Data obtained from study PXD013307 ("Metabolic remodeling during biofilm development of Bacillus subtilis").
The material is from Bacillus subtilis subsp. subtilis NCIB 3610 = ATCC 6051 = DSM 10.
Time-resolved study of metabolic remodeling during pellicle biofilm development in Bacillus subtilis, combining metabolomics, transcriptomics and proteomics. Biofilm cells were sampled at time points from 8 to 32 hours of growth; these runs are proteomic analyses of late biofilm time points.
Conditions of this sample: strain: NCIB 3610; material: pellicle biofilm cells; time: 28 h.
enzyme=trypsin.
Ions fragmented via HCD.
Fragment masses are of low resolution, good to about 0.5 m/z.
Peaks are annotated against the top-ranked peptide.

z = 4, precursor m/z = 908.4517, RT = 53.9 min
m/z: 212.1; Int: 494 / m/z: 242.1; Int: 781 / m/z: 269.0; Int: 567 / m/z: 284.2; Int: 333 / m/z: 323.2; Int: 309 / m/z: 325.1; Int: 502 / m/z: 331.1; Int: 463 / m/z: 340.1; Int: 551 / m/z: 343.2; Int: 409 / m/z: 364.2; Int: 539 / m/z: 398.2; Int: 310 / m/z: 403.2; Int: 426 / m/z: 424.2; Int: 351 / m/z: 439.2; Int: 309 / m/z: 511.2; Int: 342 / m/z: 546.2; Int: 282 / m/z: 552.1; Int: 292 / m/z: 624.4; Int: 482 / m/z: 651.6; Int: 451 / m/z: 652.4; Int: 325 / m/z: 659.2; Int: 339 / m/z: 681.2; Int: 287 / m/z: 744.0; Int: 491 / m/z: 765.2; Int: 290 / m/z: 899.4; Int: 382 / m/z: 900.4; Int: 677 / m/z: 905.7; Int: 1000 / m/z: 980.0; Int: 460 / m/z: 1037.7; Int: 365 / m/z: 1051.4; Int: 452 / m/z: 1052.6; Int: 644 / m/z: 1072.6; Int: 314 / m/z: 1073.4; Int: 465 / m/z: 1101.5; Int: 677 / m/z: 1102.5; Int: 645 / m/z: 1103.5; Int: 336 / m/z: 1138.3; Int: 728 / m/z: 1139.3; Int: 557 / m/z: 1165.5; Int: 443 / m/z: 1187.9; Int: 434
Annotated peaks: y2 284.2; y3 398.2; y4 511.2; y6 681.2; y9 1101.5; y19++ 1072.6; y20++ 1138.3; y21++ 1187.9; b2 242.1; b3 343.2
Matches:
1) LQTVAEYIPNGAVMADIGSDHAYLPC[Carbamidomethyl]YAVLNHK	probable, 90%
Modified residues: carbamidomethylation on C26
Formula: C162H248N42O49S2
Backbone bonds with an ion: 10 of 32
Precursor neutral mass: 3629.778 Da
Stretches of unproven order: L1-Q2, V4-A12, A15-L24, P25-Y27, A28-V29, H32-K33